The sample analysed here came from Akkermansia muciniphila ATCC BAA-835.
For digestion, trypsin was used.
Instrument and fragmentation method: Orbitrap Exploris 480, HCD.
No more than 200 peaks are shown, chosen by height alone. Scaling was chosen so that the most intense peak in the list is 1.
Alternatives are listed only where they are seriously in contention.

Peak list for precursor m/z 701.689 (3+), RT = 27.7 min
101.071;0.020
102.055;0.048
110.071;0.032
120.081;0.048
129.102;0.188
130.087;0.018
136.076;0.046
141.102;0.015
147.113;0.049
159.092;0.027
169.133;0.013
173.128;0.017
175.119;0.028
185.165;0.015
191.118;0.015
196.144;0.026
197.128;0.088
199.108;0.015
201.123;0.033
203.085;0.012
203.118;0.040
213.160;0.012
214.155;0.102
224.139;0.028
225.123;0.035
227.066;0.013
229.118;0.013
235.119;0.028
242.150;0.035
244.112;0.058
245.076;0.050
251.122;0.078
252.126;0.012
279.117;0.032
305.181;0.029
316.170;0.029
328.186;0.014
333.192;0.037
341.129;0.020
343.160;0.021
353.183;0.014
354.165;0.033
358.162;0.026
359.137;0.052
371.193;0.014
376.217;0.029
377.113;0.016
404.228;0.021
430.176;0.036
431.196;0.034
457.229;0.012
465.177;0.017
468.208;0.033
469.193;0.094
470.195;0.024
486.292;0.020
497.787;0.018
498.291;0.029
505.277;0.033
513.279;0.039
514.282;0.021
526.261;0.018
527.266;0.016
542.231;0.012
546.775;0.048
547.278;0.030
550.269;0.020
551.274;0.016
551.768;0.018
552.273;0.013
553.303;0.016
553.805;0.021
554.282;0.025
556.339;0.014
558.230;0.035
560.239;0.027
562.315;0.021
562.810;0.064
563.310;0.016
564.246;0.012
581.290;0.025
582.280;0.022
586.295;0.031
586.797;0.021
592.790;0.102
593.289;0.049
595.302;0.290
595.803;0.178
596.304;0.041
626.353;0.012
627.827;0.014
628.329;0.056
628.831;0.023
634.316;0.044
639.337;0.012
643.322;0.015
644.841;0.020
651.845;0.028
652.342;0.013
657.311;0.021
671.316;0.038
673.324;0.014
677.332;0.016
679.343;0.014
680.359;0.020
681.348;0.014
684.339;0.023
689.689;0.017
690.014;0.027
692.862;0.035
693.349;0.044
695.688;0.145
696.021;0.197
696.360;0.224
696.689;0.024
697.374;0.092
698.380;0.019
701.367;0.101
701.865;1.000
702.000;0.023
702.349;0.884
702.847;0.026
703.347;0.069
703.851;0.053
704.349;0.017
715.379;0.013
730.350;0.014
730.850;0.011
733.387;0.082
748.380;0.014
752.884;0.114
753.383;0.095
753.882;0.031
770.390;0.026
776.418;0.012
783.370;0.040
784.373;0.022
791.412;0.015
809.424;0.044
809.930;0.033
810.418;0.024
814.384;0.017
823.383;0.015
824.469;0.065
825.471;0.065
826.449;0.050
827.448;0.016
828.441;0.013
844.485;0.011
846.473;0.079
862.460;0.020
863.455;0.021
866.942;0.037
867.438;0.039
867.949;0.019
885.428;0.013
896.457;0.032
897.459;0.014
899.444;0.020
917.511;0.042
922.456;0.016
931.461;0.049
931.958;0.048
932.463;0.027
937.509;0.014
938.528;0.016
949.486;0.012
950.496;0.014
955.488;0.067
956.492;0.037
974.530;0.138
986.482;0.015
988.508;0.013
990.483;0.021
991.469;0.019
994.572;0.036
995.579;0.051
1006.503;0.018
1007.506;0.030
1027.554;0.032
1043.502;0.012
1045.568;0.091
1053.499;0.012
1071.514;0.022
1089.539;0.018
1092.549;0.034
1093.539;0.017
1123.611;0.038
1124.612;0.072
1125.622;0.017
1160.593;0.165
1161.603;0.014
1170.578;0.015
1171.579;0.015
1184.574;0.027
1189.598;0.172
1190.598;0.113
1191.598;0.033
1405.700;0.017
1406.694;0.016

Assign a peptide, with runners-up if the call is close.
QLEDIVCIPHEEAIHASAK
Estimated probability: 0.99

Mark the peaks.
101.071 a1, 102.055 imm. E, 110.071 imm. H, 129.102 y1-18, 130.087 y1-17, 147.113 y1, 201.123 y2-17, 214.155 a2, 224.139 b2-18, 225.123 b2-17, 242.150 b2, 305.181 y3, 316.170 int IVC, 328.186 int DIV, 353.183 b3-18, 354.165 b3-17, 358.162 int LED, 371.193 b3, 376.217 y4, 431.196 int DIVC, 457.229 int EDIV, 468.208 b4-18, 469.193 b4-17, 470.195 b4-17 13C, 513.279 y5, 514.282 y5 13C, 546.775 y10^2, 547.278 y10^2 13C, 564.246 int PHEEA, 581.290 b5-18, 582.280 b5-17, 586.295 y11-18^2, 586.797 y11-18^2 13C, 595.302 y11^2, 595.803 y11^2 13C, 596.304 y11^2 13C2, 651.845 y12^2, 652.342 y12^2 13C, 680.359 b6-18, 681.348 b6-17, 695.688 precursor-18^3, 696.021 precursor-18^3 13C, 696.360 precursor-18^3 13C2, 696.689 precursor-18^3 13C3, 730.350 b13-18^2, 730.850 b13-18^2 13C, 752.884 y14^2, 753.383 y14^2 13C, 753.882 y14^2 13C2, 783.370 b7-18, 784.373 b7-18 13C, 809.424 y15^2, 809.930 y15^2 13C, 826.449 y8, 827.448 y8 13C, 866.942 y16^2, 867.438 y16^2 13C, 896.457 b8-18, 897.459 b8-18 13C, 922.456 y17-18^2, 931.461 y17^2, 931.958 y17^2 13C, 932.463 y17^2 13C2, 955.488 y9, 956.492 y9 13C, 1092.549 y10, 1189.598 y11, 1190.598 y11 13C, 1191.598 y11 13C2, 1405.700 y13, 1406.694 y13 13C